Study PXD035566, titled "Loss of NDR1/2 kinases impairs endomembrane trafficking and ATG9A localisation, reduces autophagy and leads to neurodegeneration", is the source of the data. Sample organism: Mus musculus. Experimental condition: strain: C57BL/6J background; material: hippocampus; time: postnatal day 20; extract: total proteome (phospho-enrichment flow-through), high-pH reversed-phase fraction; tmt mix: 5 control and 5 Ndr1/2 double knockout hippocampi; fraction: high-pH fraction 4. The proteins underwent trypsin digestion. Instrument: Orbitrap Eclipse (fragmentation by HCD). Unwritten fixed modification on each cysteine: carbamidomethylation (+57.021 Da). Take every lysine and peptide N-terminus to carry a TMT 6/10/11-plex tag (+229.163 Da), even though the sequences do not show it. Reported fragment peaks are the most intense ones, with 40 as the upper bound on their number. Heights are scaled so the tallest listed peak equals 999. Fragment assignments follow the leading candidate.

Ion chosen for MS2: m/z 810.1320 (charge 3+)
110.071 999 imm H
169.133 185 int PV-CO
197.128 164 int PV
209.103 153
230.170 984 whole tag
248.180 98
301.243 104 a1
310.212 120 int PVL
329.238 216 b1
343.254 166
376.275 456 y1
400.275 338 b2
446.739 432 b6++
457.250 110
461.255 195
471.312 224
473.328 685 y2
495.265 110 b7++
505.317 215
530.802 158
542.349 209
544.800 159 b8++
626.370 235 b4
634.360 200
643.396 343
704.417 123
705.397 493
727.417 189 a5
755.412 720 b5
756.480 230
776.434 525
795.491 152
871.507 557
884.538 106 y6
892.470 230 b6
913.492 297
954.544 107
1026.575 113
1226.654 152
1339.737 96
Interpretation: VAPEEHPVLLTEAP[Oxidation]LNPK
Match confidence: favoured, 70%